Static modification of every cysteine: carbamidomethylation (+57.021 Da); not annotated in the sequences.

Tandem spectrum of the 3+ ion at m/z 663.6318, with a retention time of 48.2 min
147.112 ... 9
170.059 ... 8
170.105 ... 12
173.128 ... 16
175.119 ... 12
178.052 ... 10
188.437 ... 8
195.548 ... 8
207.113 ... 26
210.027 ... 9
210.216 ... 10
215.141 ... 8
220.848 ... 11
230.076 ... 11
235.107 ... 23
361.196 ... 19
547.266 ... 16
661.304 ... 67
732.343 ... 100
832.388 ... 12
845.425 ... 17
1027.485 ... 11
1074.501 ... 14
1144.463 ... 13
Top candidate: YAMGDYTLDNLANGEWR
Reliability: 0.99
Mods: none | Chemical formula: C87H125N23O29S | Calculated mass: 1987.8734 Da | Precursor error: +0.1 ppm | Bonds covered: 8 of 16 | Observed mass: 1987.874 Da
Peak labels:
147.112 ... 9 <n/a>
170.059 ... 8 <n/a>
170.105 ... 12 <n/a>
173.128 ... 16 <n/a>
175.119 ... 12 <y1>
178.052 ... 10 <n/a>
188.437 ... 8 <n/a>
195.548 ... 8 <n/a>
207.113 ... 26 <a2>
210.027 ... 9 <n/a>
210.216 ... 10 <n/a>
215.141 ... 8 <n/a>
220.848 ... 11 <n/a>
230.076 ... 11 <internal DN>
235.107 ... 23 <b2>
361.196 ... 19 <y2>
547.266 ... 16 <y4>
661.304 ... 67 <y5>
732.343 ... 100 <y6>
832.388 ... 12 <n/a>
845.425 ... 17 <y7>
1027.485 ... 11 <n/a>
1074.501 ... 14 <y9>
1144.463 ... 13 <b10>

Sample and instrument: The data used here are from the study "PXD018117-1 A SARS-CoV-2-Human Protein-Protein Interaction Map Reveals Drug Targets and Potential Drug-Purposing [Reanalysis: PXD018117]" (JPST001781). Proteolytic enzyme: trypsin. Instrument | Q Exactive Plus.